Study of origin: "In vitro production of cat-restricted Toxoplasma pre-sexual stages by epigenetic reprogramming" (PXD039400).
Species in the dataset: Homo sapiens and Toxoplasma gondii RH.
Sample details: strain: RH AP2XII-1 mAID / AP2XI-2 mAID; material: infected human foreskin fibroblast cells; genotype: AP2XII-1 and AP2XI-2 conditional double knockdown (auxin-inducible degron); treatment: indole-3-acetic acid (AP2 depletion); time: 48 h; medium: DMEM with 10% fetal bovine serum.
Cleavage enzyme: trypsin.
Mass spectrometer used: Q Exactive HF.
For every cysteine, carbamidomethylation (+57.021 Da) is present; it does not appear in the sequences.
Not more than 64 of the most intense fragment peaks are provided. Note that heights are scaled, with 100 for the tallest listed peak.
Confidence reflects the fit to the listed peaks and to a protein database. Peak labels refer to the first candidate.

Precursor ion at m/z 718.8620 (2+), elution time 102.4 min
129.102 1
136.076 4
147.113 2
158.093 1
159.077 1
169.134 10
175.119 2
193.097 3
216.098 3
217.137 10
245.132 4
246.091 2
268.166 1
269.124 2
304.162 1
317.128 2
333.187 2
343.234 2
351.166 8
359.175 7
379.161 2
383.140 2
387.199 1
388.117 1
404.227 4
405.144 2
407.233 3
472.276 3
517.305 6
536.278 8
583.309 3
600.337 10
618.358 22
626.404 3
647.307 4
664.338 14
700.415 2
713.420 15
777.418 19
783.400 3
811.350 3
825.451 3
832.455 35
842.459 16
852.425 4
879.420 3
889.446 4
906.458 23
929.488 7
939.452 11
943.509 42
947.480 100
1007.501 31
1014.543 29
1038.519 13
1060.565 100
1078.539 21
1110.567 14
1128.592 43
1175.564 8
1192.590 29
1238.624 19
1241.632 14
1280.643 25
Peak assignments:
- 147.113: y1
- 407.233: y3
- 536.278: y4
- 664.338: y5
- 777.418: y6
- 906.458: y7
- 1007.501: y8
- 1078.539: y9
- 1192.590: y10
- 245.132: b2
- 359.175: b3
- 129.102: y1-H2O
- 343.234: y3-CH4SO
- 472.276: y4-CH4SO
- 600.337: y5-CH4SO
- 647.307: y5-NH3
- 713.420: y6-CH4SO
- 842.459: y7-CH4SO
- 943.509: y8-CH4SO
- 1014.543: y9-CH4SO
- 1128.592: y10-CH4SO
- 1175.564: y10-NH3
- 217.137: a2
- 317.128: int(MNA)
- 405.144: int(QEM[Oxidation])
Top hit: LMNATEIQEM[Oxidation]LK
Probability correct: 99%
Elemental formula: C60H105N15O21S2; Monoisotopic mass: 1435.7051 Da; Measured neutral mass: 1435.709 Da; Order not shown by the fragments: L1-M2, M10-L11